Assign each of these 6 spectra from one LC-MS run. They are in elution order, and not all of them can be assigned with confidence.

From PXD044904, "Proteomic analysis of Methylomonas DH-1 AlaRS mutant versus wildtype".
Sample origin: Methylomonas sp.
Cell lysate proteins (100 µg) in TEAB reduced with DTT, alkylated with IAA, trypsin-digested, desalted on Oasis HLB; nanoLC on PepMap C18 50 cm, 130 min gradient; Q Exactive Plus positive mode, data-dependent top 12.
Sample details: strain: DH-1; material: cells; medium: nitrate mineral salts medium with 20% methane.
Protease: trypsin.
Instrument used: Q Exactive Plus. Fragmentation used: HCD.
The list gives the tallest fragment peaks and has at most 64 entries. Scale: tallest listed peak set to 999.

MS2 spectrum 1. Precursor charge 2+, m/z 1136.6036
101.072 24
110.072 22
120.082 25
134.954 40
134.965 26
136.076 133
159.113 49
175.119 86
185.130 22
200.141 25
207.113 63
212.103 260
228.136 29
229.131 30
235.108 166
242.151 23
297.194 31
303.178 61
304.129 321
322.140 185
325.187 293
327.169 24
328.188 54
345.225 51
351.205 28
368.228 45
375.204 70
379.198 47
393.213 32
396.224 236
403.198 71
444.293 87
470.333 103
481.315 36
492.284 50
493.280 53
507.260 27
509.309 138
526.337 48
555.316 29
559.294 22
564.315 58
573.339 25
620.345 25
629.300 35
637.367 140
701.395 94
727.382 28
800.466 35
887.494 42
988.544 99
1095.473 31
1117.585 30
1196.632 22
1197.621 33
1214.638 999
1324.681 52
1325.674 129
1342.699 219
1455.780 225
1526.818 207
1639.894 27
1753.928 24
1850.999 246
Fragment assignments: 175.119 = y1, 345.225 = y3, 444.293 = y4, 573.339 = y5, 701.395 = y7, 800.466 = y8, 887.494 = y9, 988.544 = y10, 1117.585 = y11, 559.294 = y11^2, 1214.638 = y12, 1342.699 = y13, 1455.780 = y14, 1526.818 = y15, 1639.894 = y16, 1850.999 = y18, 235.108 = b2, 322.140 = b3, 1196.632 = y12-18, 1197.621 = y12-17, 1324.681 = y13-18, 1325.674 = y13-17, 304.129 = b3-18, 403.198 = b4-18, 727.382 = b7-18, 207.113 = a2, 185.130 = int. LA, 200.141 = int. NL-28, 212.103 = int. PN, 228.136 = int. NL, 242.151 = int. LQ, 325.187 = int. PNL, 396.224 = int. PNLA, 509.309 = int. PNLAL, 637.367 = int. PNLALQ, 101.072 = imm(Q), 136.076 = imm(Y)
Hits: {"YASVPNLALQPETSVGAEVGLR with an M+1 precursor": "99%"}
Elemental formula: C100H163N27O33; Theoretical neutral mass: 2270.1907 Da

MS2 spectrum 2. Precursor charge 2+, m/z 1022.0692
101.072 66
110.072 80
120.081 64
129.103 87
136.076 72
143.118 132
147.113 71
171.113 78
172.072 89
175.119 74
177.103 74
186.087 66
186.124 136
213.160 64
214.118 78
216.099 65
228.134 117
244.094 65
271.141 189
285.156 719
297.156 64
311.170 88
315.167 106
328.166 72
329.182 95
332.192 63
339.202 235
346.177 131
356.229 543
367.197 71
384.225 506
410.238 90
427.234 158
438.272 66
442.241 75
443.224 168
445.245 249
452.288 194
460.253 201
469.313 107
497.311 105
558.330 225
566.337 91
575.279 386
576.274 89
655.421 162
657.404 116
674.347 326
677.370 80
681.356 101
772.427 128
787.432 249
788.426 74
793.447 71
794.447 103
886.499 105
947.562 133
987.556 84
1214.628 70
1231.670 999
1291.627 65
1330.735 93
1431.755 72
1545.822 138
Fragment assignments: 147.113 = y1, 332.192 = y3, 460.253 = y4, 575.279 = y5, 674.347 = y6, 787.432 = y7, 886.499 = y8, 987.556 = y9, 1231.670 = y11, 1330.735 = y12, 1545.822 = y14, 171.113 = b2, 285.156 = b3, 384.225 = b4, 497.311 = b5, 129.103 = y1-18, 186.124 = y2-18, 315.167 = y3-17, 442.241 = y4-18, 443.224 = y4-17, 367.197 = b4-17, 794.447 = b8-17, 143.118 = a2, 356.229 = a4, 469.313 = a5, 172.072 = int. GN, 186.087 = int. QG, 213.160 = int. VI, 214.118 = int. NV, 216.099 = int. NT, 228.134 = int. IN, 244.094 = int. DQ, 271.141 = int. GNV, 311.170 = int. INT-18, 328.166 = int. PFT-18, 329.182 = int. INT, 346.177 = int. PFT, 445.245 = int. TVPF, 558.330 = int. PFTVI, 101.072 = imm(Q), 120.081 = imm(F)
Hits: {"LGNVINTVPFTVIVDQQGK with an M+1 precursor": "99%"}
Elemental formula: C92H152N24O28; Theoretical neutral mass: 2041.1208 Da

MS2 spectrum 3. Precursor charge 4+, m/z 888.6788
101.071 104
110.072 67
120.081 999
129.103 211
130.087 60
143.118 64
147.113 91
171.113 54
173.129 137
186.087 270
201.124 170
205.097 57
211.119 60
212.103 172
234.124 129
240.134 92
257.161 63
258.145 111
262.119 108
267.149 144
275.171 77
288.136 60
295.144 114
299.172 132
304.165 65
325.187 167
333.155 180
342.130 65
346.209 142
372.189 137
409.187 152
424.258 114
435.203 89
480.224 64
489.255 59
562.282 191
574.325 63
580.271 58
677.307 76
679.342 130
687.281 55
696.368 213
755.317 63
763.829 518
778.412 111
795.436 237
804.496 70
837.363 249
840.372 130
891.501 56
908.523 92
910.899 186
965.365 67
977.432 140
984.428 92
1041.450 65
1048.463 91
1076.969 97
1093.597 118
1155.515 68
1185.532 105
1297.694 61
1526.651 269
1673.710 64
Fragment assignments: 147.113 = y1, 275.171 = y2, 346.209 = y3, 562.282 = y5, 677.307 = y6, 840.372 = y7, 977.432 = y8, 1048.463 = y9, 1185.532 = y10, 1526.651 = y13, 763.829 = y13^2, 1673.710 = y14, 837.363 = y14^2, 910.899 = y15^2, 984.428 = y16^2, 1041.450 = y17^2, 1076.969 = y18^2, 201.124 = b2, 258.145 = b3, 372.189 = b4, 696.368 = b7, 795.436 = b8, 908.523 = b9, 1093.597 = b11, 1297.694 = b13, 129.103 = y1-18, 130.087 = y1-17, 257.161 = y2-18, 755.317 = y13-17^2, 240.134 = b3-18, 679.342 = b7-17, 778.412 = b8-17, 891.501 = b9-17, 173.129 = a2, 143.118 = int. LG-28, 171.113 = int. LG, 186.087 = int. GQ, 205.097 = int. FG, 212.103 = int. NP, 234.124 = int. NF-28, 262.119 = int. NF, 267.149 = int. FF-28, 295.144 = int. FF, 299.172 = int. LGQ, 304.165 = int. FGV, 325.187 = int. PNL, 333.155 = int. GQF, 342.130 = int. PED, 409.187 = int. NFF, 424.258 = int. PNLV, 480.224 = int. ANFF, 687.281 = int. PEDHAH, 101.071 = imm(Q), 110.072 = imm(H), 120.081 = imm(F)
Hits: {"VTGNPNLVLGQFGVANFFFPEDHAHYDSEAQK with an M+3 precursor": "99%"}
Elemental formula: C162H230N42O49; Theoretical neutral mass: 3547.6797 Da

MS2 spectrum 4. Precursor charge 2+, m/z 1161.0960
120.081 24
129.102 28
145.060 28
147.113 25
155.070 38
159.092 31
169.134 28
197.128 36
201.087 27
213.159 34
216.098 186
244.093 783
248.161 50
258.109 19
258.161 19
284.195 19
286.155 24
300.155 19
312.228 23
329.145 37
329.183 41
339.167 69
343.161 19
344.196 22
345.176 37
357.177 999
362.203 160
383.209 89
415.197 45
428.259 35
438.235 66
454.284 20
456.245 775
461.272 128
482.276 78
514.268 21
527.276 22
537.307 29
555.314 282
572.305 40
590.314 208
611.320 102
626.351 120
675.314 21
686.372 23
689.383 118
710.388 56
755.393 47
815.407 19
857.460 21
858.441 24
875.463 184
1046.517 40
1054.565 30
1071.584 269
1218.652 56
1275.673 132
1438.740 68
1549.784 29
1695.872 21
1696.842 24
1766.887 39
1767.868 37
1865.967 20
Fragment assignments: 147.113 = y1, 248.161 = y2, 362.203 = y3, 461.272 = y4, 590.314 = y5, 689.383 = y6, 875.463 = y7, 1071.584 = y9, 1218.652 = y10, 1275.673 = y11, 1438.740 = y12, 1766.887 = y15, 244.093 = b2, 357.177 = b3, 456.245 = b4, 555.314 = b5, 626.351 = b6, 755.393 = b7, 1046.517 = b9, 129.102 = y1-18, 344.196 = y3-18, 345.176 = y3-17, 572.305 = y5-18, 858.441 = y7-17, 1054.565 = y9-17, 339.167 = b3-18, 438.235 = b4-18, 537.307 = b5-18, 145.060 = a1, 216.098 = a2, 329.183 = a3, 169.134 = int. PV-28, 197.128 = int. PV, 201.087 = int. AE, 213.159 = int. LV, 258.109 = int. EQ, 258.161 = int. VW-28, 284.195 = int. ALV, 286.155 = int. VW, 300.155 = int. VAE, 312.228 = int. LVV, 329.145 = int. AEQ, 343.161 = int. EVN, 383.209 = int. PVW, 415.197 = int. WVE, 482.276 = int. PVWV, 514.268 = int. VWVE, 611.320 = int. PVWVE, 710.388 = int. PVWVEV, 120.081 = imm(F), 159.092 = imm(W)
Hits: {"[+57.0215]-DALVVAEQYGFPVWVEVNTK": "75%", "something else": "25%"}

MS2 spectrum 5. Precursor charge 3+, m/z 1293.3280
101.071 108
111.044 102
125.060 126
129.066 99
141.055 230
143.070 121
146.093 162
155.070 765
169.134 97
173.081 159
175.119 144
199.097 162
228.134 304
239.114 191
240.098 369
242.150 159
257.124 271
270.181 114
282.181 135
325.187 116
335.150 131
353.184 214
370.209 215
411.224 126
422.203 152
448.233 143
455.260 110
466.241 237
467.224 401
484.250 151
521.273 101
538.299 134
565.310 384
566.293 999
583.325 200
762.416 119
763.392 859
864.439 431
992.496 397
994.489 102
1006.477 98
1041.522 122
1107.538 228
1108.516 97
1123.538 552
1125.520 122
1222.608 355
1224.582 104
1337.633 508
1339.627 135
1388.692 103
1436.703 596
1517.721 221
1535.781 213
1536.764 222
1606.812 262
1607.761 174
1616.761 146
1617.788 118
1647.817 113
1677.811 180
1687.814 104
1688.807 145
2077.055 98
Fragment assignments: 175.119 = y1, 335.150 = y2, 448.233 = y3, 763.392 = y6, 864.439 = y7, 992.496 = y8, 1123.538 = y9, 1222.608 = y10, 1337.633 = y11, 1436.703 = y12, 1535.781 = y13, 1606.812 = y14, 257.124 = b2, 370.209 = b3, 484.250 = b4, 583.325 = b5, 239.114 = b2-18, 240.098 = b2-17, 353.184 = b3-17, 466.241 = b4-18, 467.224 = b4-17, 565.310 = b5-18, 566.293 = b5-17, 762.416 = b7-17, 1041.522 = b19-18^2, 101.071 = a1, 228.134 = int. LN, 242.150 = int. QL, 270.181 = int. AVV, 282.181 = int. PLA, 411.224 = int. PLAE, 455.260 = int. QLNV
Hits: {"QQLNVPVLTDVHEDTPLAEVAAVVDVMQTPAFLC[+57.0215]R with an M+2 precursor": "90%"}
Elemental formula: C170H275N45O54S2; Theoretical neutral mass: 3874.9597 Da

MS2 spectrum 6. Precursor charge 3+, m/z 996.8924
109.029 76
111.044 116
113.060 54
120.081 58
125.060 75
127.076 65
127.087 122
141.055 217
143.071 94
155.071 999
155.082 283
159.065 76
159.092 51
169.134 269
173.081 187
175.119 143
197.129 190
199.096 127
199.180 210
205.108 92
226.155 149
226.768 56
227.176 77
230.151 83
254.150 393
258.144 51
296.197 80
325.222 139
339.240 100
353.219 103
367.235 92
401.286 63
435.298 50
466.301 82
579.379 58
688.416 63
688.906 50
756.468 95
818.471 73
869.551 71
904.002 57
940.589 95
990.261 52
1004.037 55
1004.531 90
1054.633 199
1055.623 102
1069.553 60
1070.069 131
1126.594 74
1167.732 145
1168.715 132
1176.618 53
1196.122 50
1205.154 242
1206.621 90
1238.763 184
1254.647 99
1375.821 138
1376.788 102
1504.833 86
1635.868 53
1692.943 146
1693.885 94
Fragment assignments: 175.119 = y1, 401.286 = y3, 756.468 = y6, 869.551 = y7, 940.589 = y8, 1054.633 = y9, 1167.732 = y10, 1238.763 = y11, 1375.821 = y12, 688.416 = y12^2, 1504.833 = y13, 1635.868 = y14, 1692.943 = y15, 1004.037 = y18^2, 1069.553 = y19^2, 1176.618 = y21^2, 1205.154 = y22^2, 227.176 = b2, 579.379 = b6, 1196.122 = y22-18^2, 199.180 = a2, 254.150 = int. GPV, 258.144 = int. VGT, 296.197 = int. PVV, 353.219 = int. GPVV, 367.235 = int. LGPV, 1004.531 = y18^2+i
Hits: {"LLGPVVGTLMSNLGMEHALNALNLQLLR with an M+1 precursor": "99%"}
Elemental formula: C132H227N37O37S2; Theoretical neutral mass: 2986.6460 Da